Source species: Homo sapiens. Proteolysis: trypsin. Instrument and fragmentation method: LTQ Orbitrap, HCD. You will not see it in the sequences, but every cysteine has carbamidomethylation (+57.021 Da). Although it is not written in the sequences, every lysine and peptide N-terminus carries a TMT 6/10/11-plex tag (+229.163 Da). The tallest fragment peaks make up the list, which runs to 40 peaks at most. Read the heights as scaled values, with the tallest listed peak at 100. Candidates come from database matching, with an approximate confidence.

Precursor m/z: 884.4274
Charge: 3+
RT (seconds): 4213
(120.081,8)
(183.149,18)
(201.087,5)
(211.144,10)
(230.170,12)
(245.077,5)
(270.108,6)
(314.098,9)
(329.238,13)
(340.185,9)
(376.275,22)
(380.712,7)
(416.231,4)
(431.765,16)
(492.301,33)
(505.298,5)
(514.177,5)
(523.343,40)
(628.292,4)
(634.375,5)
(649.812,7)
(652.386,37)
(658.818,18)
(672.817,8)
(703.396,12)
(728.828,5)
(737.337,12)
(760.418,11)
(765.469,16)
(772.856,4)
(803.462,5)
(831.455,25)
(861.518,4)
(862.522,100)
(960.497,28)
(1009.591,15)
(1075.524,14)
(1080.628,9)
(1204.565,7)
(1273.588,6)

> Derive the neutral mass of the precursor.
Mass (neutral) 2650.260 Da, computed as (m/z − 1.00728) × 3.

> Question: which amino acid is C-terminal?
Residue: lysine (K).

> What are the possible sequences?
1) VYPNGAEDES(+79.97)AEAFPLEFK, probability 99%

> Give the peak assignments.
- 376.275: y1
- 523.343: y2
- 652.386: y3
- 765.469: y4
- 862.522: y5
- 431.765: y5 2+
- 1009.591: y6
- 505.298: y6 2+
- 1080.628: y7
- 329.238: b1
- 492.301: b2
- 703.396: b4
- 760.418: b5
- 831.455: b6
- 960.497: b7
- 1075.524: b8
- 1204.565: b9
- 634.375: y3-H2O
- 1273.588: b10-H3PO4
- 803.462: a6
- 183.149: internal-PL-CO
- 201.087: internal-AE
- 211.144: internal-PL
- 245.077: internal-ED
- 340.185: internal-PLE
- 120.081: immonium F
- 230.170: intact tag

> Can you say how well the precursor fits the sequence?
The m/z should be 884.4276 in theory, so the error is -0.2 ppm.

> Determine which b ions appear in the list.
b1, b2, b4, b5, b6, b7, b8 and b9.